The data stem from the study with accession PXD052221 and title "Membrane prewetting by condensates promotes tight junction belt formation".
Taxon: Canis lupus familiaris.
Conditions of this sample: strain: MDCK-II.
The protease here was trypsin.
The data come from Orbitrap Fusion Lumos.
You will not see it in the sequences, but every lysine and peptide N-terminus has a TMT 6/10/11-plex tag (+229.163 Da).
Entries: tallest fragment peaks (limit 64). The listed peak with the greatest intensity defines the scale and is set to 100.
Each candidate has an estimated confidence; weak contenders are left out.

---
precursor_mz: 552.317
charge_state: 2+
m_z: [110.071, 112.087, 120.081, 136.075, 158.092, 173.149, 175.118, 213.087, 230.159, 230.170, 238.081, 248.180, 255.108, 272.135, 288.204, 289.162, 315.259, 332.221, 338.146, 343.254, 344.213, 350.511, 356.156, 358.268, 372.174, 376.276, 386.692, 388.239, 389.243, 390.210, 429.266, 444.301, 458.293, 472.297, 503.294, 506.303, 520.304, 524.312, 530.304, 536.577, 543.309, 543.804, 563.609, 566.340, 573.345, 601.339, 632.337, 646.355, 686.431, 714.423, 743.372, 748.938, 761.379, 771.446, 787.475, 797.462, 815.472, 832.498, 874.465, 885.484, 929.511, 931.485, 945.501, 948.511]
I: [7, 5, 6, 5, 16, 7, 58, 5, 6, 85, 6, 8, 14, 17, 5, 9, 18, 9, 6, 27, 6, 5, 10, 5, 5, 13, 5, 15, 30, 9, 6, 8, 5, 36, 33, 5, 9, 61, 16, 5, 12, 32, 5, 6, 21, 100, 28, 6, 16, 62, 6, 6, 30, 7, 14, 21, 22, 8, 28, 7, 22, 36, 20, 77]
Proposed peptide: LEELTNR, 50%; LEEITNR, 50%
Leucine and isoleucine cannot be told apart here.
Marked peaks (first sequence): 175.118 (y1), 289.162 (y2), 390.210 (y3), 503.294 (y4), 632.337 (y5), 761.379 (y6), 343.254 (b1), 472.297 (b2), 601.339 (b3), 714.423 (b4), 815.472 (b5), 929.511 (b6), 158.092 (y1-17), 272.135 (y2-17), 743.372 (y6-18), 797.462 (b5-18), 315.259 (a1), 444.301 (a2), 573.345 (a3), 686.431 (a4), 787.475 (a5), 543.309 (p-18^2), 543.804 (p-17^2), 372.174 (EEL internal), 112.087 (imm R-17), 230.170 (tag ion)